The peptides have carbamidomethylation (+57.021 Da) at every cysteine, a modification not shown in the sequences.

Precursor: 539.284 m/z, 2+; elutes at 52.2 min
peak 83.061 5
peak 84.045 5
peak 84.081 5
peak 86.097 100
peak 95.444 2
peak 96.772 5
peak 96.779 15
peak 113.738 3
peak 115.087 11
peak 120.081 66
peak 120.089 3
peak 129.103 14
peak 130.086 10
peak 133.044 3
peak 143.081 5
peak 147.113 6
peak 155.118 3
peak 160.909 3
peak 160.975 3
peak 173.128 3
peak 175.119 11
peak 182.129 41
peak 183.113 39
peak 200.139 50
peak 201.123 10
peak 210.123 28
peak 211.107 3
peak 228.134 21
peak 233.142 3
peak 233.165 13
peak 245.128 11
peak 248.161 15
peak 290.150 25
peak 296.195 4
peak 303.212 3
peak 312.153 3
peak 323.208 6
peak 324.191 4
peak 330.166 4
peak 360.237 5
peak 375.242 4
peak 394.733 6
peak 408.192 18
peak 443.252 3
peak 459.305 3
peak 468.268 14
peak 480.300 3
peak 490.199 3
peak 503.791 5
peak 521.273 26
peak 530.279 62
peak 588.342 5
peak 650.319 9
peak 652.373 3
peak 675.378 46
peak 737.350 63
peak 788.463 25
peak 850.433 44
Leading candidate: QVISELCTK
ID confidence: near certain
Alternative assignments: n/a
Modified residues: only the fixed ones
Elemental formula: C45H80N12O16S
Cleavages seen: 7 of 8
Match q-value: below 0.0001
Order not fixed by the main ion series: Q1-V2
Labelled peaks: 84.045: Imm-E-H2O, 84.081: Imm-K-NH3, 86.097: Imm-L/I, 129.103: y1-H2O, 130.086: y1-NH3, 133.044: Imm-C(cam), 147.113: y1, 173.128: internal-IS-CO, 183.113: internal-IS-H2O, 200.139: a2, 201.123: internal-IS, 210.123: b2-H2O, 211.107: b2-NH3, 228.134: b2, 248.161: y2, 312.153: internal-ISE-H2O, 323.208: b3-H2O, 324.191: b3-NH3, 330.166: internal-ISE, 408.192: y3, 443.252: internal-ISEL, 490.199: internal-SELC, 521.273: y4, 530.279: p-H2O²⁺, 650.319: y5, 652.373: b6-H2O, 737.350: y6, 850.433: y7
Likely co-fragmented peptide: AAFLSEVGKR, 2+, precursor 539.31. Ions: 143.081: b2, 175.119: y1, 290.150: b3, 303.212: y2, 360.237: y3, 459.305: y4, 675.378: y6, 788.463: y7

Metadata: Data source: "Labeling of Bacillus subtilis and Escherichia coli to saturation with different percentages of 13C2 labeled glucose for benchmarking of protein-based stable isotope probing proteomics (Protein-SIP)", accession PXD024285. Organisms in this study: Escherichia coli and Bacillus subtilis subsp. subtilis 6051-HGW. Sample conditions: strain: ATCC 6051; material: cells; medium: Bacillus minimal medium with glucose; treatment: glucose-2-13C labeling; dose: 0% 13C2 glucose (natural abundance). Proteins were cut into peptides with trypsin. Which instrument and fragmentation? Q Exactive Plus and HCD.